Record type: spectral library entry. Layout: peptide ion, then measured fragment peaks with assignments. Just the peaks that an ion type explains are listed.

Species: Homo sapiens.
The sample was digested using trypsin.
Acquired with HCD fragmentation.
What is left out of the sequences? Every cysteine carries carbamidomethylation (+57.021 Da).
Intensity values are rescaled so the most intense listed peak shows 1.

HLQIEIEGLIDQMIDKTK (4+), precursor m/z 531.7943
102.0561 0.79 = imm(E)
110.0723 0.42 = imm(H)
129.1035 0.22 = y1-H2O
143.1189 0.26 = int GL-CO
171.1137 0.19 = int GL
215.1407 0.23 = int IE-CO
243.1353 0.17 = int IE
251.1516 0.43 = b2
300.1570 0.29 = int IEG
361.2005 0.54 = b3-H2O
376.2569 0.17 = y3
379.2108 0.50 = b3
489.7536 0.19 = y8^2+
491.2861 0.18 = y4
492.2953 0.68 = b4
546.2957 0.29 = y9^2+
604.3723 0.22 = y5
621.3387 1.00 = b5
631.3501 0.57 = b11^2+
686.8652 0.24 = b12-NH3^2+
695.8711 0.41 = y12^2+
734.4314 0.26 = b6
735.4132 0.36 = y6
752.4107 0.22 = y13^2+
978.4970 0.46 = y8
1091.5801 0.22 = y9
Confidence: very strong, 99%

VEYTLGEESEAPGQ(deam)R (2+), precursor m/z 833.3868
102.0555 0.08 = imm(E)
136.0758 0.38 = imm(Y)
175.1192 0.19 = y1
201.1234 0.24 = a2
215.1392 0.08 = int TL
229.1183 0.40 = b2
237.1222 0.13 = int YT-CO
265.1187 0.13 = int YT
392.1823 0.11 = b3
458.2359 0.37 = y4
475.2177 0.12 = b4-H2O
493.2298 0.12 = b4
529.2739 0.22 = y5
658.3141 0.10 = y6
745.3478 0.24 = y7
874.3910 0.28 = y8
1003.4313 0.18 = y9
1060.4547 1.00 = y10
1173.5397 0.31 = y11
1274.5870 0.21 = y12
1437.6432 0.11 = y13
Confidence: very strong, 99%